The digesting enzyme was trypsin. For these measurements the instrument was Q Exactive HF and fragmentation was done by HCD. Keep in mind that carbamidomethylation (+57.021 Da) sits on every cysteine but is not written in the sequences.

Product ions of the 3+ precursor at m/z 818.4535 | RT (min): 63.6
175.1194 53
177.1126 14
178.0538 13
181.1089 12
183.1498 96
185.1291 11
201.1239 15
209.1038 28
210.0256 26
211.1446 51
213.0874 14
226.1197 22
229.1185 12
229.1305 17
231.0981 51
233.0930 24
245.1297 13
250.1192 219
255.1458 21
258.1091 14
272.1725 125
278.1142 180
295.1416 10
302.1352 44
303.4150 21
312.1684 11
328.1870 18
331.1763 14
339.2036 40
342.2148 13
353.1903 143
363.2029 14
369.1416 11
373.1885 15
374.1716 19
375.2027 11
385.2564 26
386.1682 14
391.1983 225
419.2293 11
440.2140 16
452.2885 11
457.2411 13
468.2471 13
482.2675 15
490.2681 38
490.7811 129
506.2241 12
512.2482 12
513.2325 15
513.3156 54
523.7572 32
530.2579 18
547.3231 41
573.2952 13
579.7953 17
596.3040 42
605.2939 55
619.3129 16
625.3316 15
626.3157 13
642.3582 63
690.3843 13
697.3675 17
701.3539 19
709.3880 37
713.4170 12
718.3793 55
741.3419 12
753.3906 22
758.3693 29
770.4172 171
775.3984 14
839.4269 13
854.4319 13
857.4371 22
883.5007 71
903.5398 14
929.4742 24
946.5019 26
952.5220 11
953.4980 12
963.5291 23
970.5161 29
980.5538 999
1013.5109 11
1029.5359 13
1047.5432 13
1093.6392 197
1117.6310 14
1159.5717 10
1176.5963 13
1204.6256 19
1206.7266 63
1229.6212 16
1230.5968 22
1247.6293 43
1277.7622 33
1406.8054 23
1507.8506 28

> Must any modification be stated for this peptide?
Yes, list carbamylation on K8.

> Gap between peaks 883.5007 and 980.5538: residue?
The gap amounts to 97.0531; the matching residue is proline (P) at residue mass 97.0528.

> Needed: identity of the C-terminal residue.
Arginine (R).

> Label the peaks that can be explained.
y1	175.1194
y2	272.1725
y3	385.2564
y4	513.3156
y5	642.3582
y6	770.4172
y7	883.5007
y8	980.5538
y8 2+	490.7811
y9	1093.6392
y9 2+	547.3231
y10	1206.7266
y11	1277.7622
y12	1406.8054
y13	1507.8506
b2	278.1142
b3	391.1983
b4	490.2681
b5	605.2939
b6	718.3793
b7	775.3984
b8	946.5019
b9	1047.5432
b10	1176.5963
b11	1247.6293
y2-NH3	255.1458
y5-NH3	625.3316
y6-NH3	753.3906
y8-NH3	963.5291
y8-NH3 2+	482.2675
b3-H2O	373.1885
b3-NH3	374.1716
b6-NH3	701.3539
b7-NH3	758.3693
b8-NH3	929.4742
b9-H2O	1029.5359
b10-NH3	1159.5717
b10-H2O 2+	579.7953
b11-H2O	1229.6212
b11-NH3	1230.5968
a2	250.1192
a3	363.2029
a6	690.3843
int(LP-CO)	183.1498
int(AI)	185.1291
int(DI-CO)	201.1239
int(LP)	211.1446
int(TE-H2O)	213.0874
int(DI)	229.1185
int(GK(+43.01))	229.1305
int(TE)	231.0981
int(QE)	258.1091
int(TEA)	302.1352
int(IVD)	328.1870
int(PIQ)	339.2036
int(IGK(+43.01))	342.2148
int(QEQ)	386.1682
int(LPIQ)	452.2885
int(DIGK(+43.01))	457.2411
int(PIQE)	468.2471
int(PIQEQ)	596.3040
int(PIQEQI)	709.3880

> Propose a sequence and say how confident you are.
NYIVDIGK(+43.01)TEAILPIQEQIPR
Estimated probability: 90%

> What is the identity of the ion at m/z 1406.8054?
Identity of m/z 1406.8054: y12 - the last 12 residues (EAILPIQEQIPR), charge 1+.

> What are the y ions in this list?
y1, y2, y3, y4, y5, y6, y7, y8, y9, y10, y11, y12 and y13.

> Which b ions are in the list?
b2, b3, b4, b5, b6, b7, b8, b9, b10 and b11.